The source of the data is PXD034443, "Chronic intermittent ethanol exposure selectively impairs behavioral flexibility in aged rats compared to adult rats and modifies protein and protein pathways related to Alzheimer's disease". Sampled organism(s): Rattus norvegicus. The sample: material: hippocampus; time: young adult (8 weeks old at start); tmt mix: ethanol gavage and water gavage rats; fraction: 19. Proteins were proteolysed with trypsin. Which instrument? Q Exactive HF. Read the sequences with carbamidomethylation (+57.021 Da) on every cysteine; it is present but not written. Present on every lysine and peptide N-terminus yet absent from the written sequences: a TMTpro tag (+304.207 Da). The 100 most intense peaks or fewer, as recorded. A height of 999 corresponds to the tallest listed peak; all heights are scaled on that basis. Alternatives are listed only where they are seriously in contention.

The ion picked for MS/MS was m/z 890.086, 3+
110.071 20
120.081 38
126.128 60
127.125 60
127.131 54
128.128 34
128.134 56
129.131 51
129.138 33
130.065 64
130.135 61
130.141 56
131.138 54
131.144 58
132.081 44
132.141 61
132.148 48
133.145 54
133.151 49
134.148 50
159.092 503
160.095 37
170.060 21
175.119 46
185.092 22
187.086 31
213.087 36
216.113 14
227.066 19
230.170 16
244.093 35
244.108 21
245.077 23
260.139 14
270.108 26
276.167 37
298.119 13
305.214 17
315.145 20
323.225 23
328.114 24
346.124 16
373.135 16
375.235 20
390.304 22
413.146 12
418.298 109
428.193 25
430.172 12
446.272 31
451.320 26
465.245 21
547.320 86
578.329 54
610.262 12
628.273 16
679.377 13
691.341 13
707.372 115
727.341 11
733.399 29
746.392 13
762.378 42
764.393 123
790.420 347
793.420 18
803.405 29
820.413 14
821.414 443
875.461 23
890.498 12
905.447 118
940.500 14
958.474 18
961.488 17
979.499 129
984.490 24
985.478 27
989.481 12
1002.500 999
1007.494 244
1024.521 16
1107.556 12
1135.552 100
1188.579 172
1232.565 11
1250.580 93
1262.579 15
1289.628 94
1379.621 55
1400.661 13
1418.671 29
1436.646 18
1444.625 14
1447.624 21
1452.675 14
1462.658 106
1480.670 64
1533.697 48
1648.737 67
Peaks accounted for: y1 +R 175.119; y2 +T 276.167; y3 +V 375.235; y4 +A 446.272; y5 +T 547.320; y6 +W 733.399; y7 +G 790.420; y8 +D 905.447; y9 +P 1002.500; y10 +W 1188.579; y11 +T 1289.628; y12 +E 1418.671; y13 +D 1533.697; b1 +I 418.298; b2 +C 578.329; b3 +E 707.372; b4 +G 764.393; b5 +G 821.414; b6 +W 1007.494; b7 +Q 1135.552; b8 +D 1250.580; b9 +E 1379.621; b10 +T 1480.670; y9-18 984.490; y9-17 985.478; y12-18 1400.661; b5-18 803.405; b6-18 989.481; b8-18 1232.565; b10-18 1462.658; b11-18 1648.737; a1 390.304; a3 679.377; a5 793.420; a6 979.499; a7 1107.556; a10 1452.675; internal-PD-28 185.092; internal-PD 213.087; internal-GW-28 216.113; internal-DE-18 227.066; internal-QD 244.093; internal-GW 244.108; internal-DE 245.077; internal-PDG 270.108; internal-WQ 315.145; internal-DET-18 328.114; internal-DET 346.124; internal-QDE 373.135; internal-WQD 430.172; internal-PDGWTA 628.273; immonium W 159.092; whole tag 305.214; tag reporter 126.128; tag reporter 127.125; tag reporter 127.131; tag reporter 128.128; tag reporter 128.134; tag reporter 129.131; tag reporter 129.138; tag reporter 130.135; tag reporter 130.141; tag reporter 131.138; tag reporter 131.144; tag reporter 132.141; tag reporter 132.148; tag reporter 133.145; tag reporter 133.151; tag reporter 134.148; immonium W 13C 160.095
Possible sequences: {"ICEGGWQDETWPDGWTAVTR": "99%"}
PTMs: only the fixed ones
Theoretical neutral mass: 2667.2348 Da
Intensity explained: 90%
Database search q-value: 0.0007
Protein match: Methionine aminopeptidase (Metap1, D3ZE72)
Position in protein: 362-381
Species: Rattus norvegicus
Measured neutral mass: 2667.236 Da
Cleavage: one end was not made by the enzyme